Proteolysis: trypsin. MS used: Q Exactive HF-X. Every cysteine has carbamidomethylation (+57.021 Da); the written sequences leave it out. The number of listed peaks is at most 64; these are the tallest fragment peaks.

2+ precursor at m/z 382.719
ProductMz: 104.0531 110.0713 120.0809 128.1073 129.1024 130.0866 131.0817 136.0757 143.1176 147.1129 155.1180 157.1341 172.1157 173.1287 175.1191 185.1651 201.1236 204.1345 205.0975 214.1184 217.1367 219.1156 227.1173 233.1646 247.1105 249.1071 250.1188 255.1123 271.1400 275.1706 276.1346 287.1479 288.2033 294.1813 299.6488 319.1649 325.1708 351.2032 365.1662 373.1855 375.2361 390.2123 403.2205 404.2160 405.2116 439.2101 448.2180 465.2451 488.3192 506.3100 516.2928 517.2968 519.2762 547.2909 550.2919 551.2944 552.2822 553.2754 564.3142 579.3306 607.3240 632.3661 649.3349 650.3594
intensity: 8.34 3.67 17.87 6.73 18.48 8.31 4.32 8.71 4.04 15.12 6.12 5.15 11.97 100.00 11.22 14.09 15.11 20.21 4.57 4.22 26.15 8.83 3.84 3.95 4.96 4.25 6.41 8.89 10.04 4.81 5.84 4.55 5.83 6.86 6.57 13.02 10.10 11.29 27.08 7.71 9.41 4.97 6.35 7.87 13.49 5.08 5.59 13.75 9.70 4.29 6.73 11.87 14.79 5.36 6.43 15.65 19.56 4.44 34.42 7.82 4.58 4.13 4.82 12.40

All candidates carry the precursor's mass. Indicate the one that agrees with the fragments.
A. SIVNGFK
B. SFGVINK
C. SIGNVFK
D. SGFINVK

Answer: A, SIVNGFK. Series b and y, matched ions: 6 for A, 1 for B, 4 for C and 2 for D.

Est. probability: 99%
Matched peaks: 120.08: imm. F; 129.10: y1-H2O; 130.09: y1-NH3; 147.11: y1; 173.13: a2; 201.12: b2; 271.14: int. VNG; 294.18: y2; 351.20: y3; 448.22: y4-NH3; 465.25: y4; 547.29: y5-NH3; 564.31: y5